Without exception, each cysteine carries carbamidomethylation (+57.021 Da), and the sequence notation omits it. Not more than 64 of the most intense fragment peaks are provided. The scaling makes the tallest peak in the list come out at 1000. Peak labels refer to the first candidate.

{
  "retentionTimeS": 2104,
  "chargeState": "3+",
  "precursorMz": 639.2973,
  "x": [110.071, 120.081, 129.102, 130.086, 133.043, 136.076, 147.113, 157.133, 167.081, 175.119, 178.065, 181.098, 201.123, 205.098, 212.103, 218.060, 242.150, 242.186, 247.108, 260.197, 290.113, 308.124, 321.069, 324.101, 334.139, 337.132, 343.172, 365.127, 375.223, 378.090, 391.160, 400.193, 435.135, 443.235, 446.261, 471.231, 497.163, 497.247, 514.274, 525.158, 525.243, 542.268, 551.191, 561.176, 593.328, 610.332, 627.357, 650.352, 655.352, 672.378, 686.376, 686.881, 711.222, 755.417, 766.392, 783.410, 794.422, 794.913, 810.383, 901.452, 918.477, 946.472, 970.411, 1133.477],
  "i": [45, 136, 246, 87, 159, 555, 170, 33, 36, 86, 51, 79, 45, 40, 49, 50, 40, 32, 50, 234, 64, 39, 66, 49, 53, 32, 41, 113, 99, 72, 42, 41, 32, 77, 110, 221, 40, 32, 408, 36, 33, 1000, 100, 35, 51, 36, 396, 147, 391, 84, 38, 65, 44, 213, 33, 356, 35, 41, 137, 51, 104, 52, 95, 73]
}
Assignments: 120.081: F immonium, 129.102: y(1)-H2O, 130.086: y(1)-NH3, 133.043: C(cam) immonium, 136.076: Y immonium, 147.113: y(1), 205.098: int(GF), 218.060: int(CG), 242.150: int(LQ), 242.186: y(2)-H2O, 260.197: y(2), 321.069: int(CC), 324.101: int(YC), 334.139: int(FAD), 343.172: b(3), 365.127: int(CGF), 375.223: y(3), 378.090: int(CCG), 391.160: int(GFAD), 400.193: b(4), 443.235: a(5), 446.261: y(4), 471.231: b(5), 514.274: a(6), 525.158: int(CCGF), 525.243: b(6)-NH3, 542.268: b(6), 593.328: y(5), 627.357: a(7), 650.352: y(6), 655.352: b(7), 755.417: a(8), 783.410: b(8), 810.383: y(7), 918.477: a(9), 946.472: b(9), 970.411: y(8), 1133.477: y(9)
Rank 1: RGEGAALQYCCGFADLK (confidence 0.99)
PTMs: only the fixed ones
Calculated monoisotopic mass: 1914.8717 Da
Mass error: -0.8 ppm
Intensity explained: 83%
Measured neutral mass: 1914.870 Da

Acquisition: The sample: run type: standard. Peptides were fragmented with HCD. Material: synthetic peptides.